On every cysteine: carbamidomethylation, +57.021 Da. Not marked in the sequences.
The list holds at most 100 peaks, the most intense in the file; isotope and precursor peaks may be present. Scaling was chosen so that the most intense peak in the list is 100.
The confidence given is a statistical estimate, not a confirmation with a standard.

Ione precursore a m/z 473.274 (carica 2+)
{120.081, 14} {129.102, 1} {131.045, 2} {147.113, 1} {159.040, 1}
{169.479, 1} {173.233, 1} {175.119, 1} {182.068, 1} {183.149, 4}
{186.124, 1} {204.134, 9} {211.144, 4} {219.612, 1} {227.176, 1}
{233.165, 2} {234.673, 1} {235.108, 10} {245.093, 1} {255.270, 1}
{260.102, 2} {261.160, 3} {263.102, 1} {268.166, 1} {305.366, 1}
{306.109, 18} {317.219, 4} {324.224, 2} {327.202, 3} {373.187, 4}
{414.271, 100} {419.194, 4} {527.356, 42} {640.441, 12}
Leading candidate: (carb)-DFLIPIGK
Estimated probability: 85%
Close rivals: anything else 15%
Modifications: carbamylation on the N-terminus
Elemental formula: C45H72N10O12
Monoisotopic mass: 944.5331 Da
Share of listed intensity explained: 89%
Backbone bonds with an ion: 7 of 7
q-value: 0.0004
Source protein: Pyruvate dehydrogenase E1 component subunit beta, mitochondrial (PDHB, P11177)
Taxon: Homo sapiens
Residues whose order the peaks leave open: none
Explained peaks: y1 +K 147.11 | y2 +G 204.13 | y3 +I 317.22 | y4 +P 414.27 | y5 +I 527.36 | y6 +L 640.44 | b1 +(carb)-D 159.04 | b2 +F 306.11 | b3 +L 419.19 | y1-H2O 129.10 | y2-H2O 186.12 | a1 131.05 | IP-CO internal 183.15 | IP internal 211.14 | LI internal 227.18 | FL-CO internal 233.17 | FL internal 261.16 | PIG internal 268.17 | F immonium 120.08

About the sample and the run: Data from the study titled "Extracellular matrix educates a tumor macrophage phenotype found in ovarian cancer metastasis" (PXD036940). The sample under study is from Homo sapiens. Sample conditions: clinical group: ovarian cancer metastasis; extract: ECM enrichment, urea solubilization, trypsin digest. Digestion of the proteins employed trypsin. Measurements were performed with Q Exactive as the instrument.